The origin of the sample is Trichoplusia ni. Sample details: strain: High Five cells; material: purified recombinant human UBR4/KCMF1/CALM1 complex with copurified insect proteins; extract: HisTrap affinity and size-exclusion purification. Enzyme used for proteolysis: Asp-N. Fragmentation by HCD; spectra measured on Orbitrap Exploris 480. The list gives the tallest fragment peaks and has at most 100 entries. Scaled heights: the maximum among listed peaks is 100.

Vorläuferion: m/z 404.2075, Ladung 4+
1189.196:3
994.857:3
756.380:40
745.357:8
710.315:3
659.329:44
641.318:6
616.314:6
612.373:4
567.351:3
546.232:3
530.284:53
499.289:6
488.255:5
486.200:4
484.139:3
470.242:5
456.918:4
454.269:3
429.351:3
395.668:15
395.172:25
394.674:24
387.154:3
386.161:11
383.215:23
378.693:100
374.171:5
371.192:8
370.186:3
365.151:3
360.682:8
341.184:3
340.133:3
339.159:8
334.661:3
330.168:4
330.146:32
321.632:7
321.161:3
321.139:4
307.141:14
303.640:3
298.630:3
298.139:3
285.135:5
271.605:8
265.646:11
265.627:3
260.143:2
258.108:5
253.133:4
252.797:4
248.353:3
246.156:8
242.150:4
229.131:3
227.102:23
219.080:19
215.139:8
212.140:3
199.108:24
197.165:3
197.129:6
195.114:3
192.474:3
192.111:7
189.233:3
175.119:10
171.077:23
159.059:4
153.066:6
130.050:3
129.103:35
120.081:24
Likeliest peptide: DMKLQEIPEFHAR
How sure: very high, 99%
Lower-ranked matches: n/a
Modified residues: none | Source protein: Kinesin-like protein KIF20B isoform X1 (LOC113499871, A0A7E5W7P1) | Residues: 897-909 | Protein's organism: Trichoplusia ni | Measured neutral mass: 1612.801 Da | Cleavage: one end was not made by the enzyme | Order taken from the database: D1-L4
Fragment matches: 120.081 [imm F]; 175.119 [y1]; 192.111 [y3^2]; 199.108 [PE-28 internal]; 219.080 [a2]; 227.102 [PE internal]; 229.131 [y2-17]; 242.150 [LQ internal]; 246.156 [y2]; 252.797 [y6^3]; 258.108 [QE internal]; 260.143 [MK internal]; 265.646 [y4^2]; 285.135 [FH internal]; 321.161 [y5-18^2]; 330.168 [y5^2]; 371.192 [LQE internal]; 374.171 [PEF internal]; 378.693 [y6^2]; 383.215 [y3]; 470.242 [b4-18]; 488.255 [b4]; 499.289 [KLQE internal]; 530.284 [y4]; 616.314 [b5]; 641.318 [y5-18]; 659.329 [y5]; 745.357 [b6]; 756.380 [y6]